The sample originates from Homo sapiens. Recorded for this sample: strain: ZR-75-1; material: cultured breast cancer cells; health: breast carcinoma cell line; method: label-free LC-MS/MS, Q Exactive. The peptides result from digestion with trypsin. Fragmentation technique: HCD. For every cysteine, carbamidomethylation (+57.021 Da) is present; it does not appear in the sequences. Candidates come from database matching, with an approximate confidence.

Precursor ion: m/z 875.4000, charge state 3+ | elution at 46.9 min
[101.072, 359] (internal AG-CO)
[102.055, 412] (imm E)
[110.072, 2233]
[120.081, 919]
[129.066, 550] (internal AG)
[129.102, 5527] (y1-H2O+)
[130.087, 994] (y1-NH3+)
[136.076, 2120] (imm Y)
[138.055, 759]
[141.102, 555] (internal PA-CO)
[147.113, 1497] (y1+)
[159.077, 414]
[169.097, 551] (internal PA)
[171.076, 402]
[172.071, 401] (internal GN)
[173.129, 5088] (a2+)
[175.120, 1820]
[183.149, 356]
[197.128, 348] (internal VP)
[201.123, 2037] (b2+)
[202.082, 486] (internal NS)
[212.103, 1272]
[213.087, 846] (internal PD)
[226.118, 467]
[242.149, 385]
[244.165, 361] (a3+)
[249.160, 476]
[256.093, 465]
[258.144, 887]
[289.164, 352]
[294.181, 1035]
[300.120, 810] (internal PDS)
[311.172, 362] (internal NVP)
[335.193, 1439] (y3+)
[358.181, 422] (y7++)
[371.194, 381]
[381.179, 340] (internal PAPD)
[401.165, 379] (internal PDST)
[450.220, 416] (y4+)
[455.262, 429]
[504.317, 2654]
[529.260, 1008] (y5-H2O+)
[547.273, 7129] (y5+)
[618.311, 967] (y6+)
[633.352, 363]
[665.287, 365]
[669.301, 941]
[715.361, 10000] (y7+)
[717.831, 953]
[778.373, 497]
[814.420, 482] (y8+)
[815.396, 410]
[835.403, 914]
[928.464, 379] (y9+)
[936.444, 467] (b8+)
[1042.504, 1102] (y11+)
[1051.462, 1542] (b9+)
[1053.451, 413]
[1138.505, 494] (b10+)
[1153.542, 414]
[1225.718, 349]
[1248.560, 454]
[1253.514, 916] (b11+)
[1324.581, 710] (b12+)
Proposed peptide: SLADYRTEDSN(+0.98)AGNSGGNVPAPDSTK
P(correct): 0.75
Other possibilities: SLADYRTEDSNAGNSGGNVPAPDSTK with an M+1 precursor, probability 0.20
The extra dalton could be deamidation or an isotope peak.